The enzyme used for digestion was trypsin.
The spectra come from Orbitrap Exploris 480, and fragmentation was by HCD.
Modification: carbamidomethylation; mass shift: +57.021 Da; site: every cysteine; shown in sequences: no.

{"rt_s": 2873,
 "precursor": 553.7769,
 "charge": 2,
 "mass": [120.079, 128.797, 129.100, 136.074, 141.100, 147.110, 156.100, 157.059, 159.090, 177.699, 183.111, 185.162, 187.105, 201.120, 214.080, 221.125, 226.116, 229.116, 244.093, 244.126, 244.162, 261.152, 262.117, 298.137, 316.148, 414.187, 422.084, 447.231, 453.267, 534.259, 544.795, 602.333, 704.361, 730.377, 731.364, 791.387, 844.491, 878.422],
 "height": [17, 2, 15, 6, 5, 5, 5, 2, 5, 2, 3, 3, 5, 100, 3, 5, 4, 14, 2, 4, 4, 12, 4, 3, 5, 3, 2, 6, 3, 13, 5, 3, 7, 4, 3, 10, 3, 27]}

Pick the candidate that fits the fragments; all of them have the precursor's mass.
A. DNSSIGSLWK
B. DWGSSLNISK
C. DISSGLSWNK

Candidate C. Matched b and y ions stand at 1 for A, 1 for B and 8 for C.

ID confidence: 0.99
Annotated peaks: [(147.110, "y1"), (261.152, "y2"), (447.231, "y3"), (534.259, "y4"), (704.361, "y6"), (791.387, "y7"), (878.422, "y8"), (229.116, "b2"), (316.148, "b3"), (129.100, "y1-H2O"), (244.126, "y2-NH3"), (298.137, "b3-H2O"), (201.120, "a2"), (159.090, "imm. W")]